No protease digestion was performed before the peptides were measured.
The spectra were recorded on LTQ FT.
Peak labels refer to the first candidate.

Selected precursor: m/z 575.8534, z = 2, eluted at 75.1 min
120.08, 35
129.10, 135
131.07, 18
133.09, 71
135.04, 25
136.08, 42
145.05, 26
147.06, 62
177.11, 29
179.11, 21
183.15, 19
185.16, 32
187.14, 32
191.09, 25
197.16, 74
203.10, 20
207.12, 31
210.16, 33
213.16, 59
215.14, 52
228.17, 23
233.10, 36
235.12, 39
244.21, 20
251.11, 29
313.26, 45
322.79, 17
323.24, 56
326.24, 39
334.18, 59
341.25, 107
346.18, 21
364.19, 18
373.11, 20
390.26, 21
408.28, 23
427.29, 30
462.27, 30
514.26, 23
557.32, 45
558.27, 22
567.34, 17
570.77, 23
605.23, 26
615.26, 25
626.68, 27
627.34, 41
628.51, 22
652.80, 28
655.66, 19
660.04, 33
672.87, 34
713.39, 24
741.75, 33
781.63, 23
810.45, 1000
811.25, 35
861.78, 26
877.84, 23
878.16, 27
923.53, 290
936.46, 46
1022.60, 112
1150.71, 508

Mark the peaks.
713.39 [y(5)], 810.45 [y(6) +P], 923.53 [y(7) +I], 462.27 [y(7)++], 1022.60 [y(8) +V], 228.17 [b(2) +KV], 341.25 [b(3) +I], 210.16 [b(2)-H2O], 323.24 [b(3)-H2O], 313.26 [a(3)], 567.34 [p-NH3++], 185.16 [internal VI-CO], 213.16 [internal VI], 136.08 [imm Y]

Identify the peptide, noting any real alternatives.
{"KVIPYVRYL": "98%"}

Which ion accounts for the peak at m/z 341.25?
m/z 341.25 is assigned as b(3), that is, the first 3 residues (KVI), charge 1+.

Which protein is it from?
Alpha-S2-casein (CSN1S2, P02663, Bos taurus), residues 214 to 222.

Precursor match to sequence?
The error is +1.1 ppm relative to the theoretical m/z of 575.8528.